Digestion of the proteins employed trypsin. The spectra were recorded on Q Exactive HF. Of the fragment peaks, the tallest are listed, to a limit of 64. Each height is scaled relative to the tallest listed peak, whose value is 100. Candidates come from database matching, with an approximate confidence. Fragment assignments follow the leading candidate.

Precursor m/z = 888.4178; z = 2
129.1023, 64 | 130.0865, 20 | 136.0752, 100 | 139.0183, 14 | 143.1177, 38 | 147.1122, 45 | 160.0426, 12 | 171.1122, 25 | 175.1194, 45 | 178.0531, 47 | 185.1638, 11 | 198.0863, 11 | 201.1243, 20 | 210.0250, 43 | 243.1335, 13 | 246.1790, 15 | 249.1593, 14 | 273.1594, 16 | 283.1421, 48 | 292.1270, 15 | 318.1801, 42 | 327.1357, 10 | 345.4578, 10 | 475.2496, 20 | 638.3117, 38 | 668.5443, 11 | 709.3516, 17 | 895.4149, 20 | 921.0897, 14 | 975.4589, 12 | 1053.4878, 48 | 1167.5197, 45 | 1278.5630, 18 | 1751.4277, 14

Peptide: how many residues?
Number of residues: 15.

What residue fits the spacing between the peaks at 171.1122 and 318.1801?
A difference of 147.0679 is observed; it matches phenylalanine (F), residue mass 147.0684.

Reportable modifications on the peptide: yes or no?
Negative.

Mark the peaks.
147.1122 y1 +K; 246.1790 y2 +V; 475.2496 y4 +ND; 638.3117 y5 +Y; 709.3516 y6 +A; 895.4149 y7 +W; 1053.4878 y9 +GT; 1167.5197 y10 +N; 171.1122 b2 +AV; 318.1801 b3 +F; 129.1023 y1-H2O; 130.0865 y1-NH3; 1278.5630 y11-NH3; 143.1177 a2; 292.1270 YQ internal; 136.0752 Y immonium

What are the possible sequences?
1. AVFYQNGTWAYNDVK (0.90)

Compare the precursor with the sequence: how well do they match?
With a calculated m/z of 888.4230, the error comes to -5.9 ppm.

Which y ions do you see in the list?
y1, y2, y4, y5, y6, y7, y9 and y10.

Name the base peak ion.
m/z: 136.0752 | Ion: Y immonium | Description: the immonium ion of tyrosine